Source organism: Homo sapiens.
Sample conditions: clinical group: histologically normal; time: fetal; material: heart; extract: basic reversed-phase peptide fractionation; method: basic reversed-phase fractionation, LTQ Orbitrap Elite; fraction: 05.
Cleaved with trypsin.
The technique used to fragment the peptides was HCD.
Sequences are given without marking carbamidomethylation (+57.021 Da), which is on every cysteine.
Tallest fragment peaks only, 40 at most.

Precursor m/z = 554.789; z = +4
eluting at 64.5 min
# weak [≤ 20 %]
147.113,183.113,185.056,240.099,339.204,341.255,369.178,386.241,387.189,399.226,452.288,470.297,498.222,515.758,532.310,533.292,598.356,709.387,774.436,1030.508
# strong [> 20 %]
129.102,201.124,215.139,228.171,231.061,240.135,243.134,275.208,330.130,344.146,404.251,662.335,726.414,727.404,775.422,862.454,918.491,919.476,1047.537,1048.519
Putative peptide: VKLEQQVDDLEGSLEQ(deam)EKK
Confidence in the match: 99%
Chemical formula: C94H158N24O37 | Monoisotopic mass: 2215.1220 Da | Cleavages seen: 14 of 18
What each peak is:
y1-H2O: 129.102
y1: 147.113
internal SL-H2O: 183.113
internal SL: 201.124
internal LE-CO: 215.139
b2: 228.171
internal DD: 231.061
internal LE: 243.134
y2: 275.208
internal VDD: 330.130
b3: 341.255
internal DDL: 344.146
internal Q(deam)EK-H2O: 369.178
y3-H2O: 386.241
internal Q(deam)EK: 387.189
y3: 404.251
b4-H2O: 452.288
b4: 470.297
y9-H2O^2: 515.758
y4: 533.292
b5: 598.356
y5: 662.335
b6-NH3: 709.387
b6: 726.414
y6: 775.422
y7: 862.454
y8: 919.476
y9-H2O: 1030.508
y9: 1048.519